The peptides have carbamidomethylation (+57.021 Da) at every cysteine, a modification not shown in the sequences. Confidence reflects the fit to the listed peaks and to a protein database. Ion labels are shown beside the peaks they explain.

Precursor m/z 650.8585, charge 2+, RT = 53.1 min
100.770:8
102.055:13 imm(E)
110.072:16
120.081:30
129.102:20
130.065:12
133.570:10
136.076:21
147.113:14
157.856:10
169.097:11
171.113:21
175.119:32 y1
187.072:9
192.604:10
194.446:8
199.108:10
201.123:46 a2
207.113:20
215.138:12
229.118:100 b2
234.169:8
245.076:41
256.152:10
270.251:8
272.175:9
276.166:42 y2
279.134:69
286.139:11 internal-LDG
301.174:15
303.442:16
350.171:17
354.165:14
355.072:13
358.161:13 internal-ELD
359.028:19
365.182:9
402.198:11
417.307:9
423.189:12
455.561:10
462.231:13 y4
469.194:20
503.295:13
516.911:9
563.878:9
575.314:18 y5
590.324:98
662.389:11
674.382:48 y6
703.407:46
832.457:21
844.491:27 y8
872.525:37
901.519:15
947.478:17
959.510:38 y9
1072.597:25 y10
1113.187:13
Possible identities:
#1 VELDGIVLADTR (confidence 99%)
Molecular formula: C56H97N15O20 | Calculated monoisotopic mass: 1299.7034 Da | Intensity explained: 34% | Bond coverage: 8 of 11 | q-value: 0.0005 | Organism: Mycobacterium tuberculosis | Observed mass: 1299.702 Da | Order taken from the database: V1-E2, G5-I6, A9-D10

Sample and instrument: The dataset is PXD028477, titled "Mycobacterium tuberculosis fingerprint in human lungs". The study's record names Homo sapiens and Mycobacterium tuberculosis H37Rv. Proof-of-concept study testing whether pulmonary tuberculosis can be diagnosed from exhaled breath condensate (EBC) by detecting Mycobacterium tuberculosis lipids, lipoarabinomannan and proteins. Label-free proteomics compared individual EBCs from smear-positive adult TB patients and culture- or smear-positive children with healthy adults, healthy children and adults with bacterial pneumonia, and followed some children during anti-TB treatment. Conditions of this sample: material: exhaled breath condensate; extract: total protein, trypsin digest. Peptides were produced with trypsin as the protease. Instrument of acquisition: Q Exactive HF-X.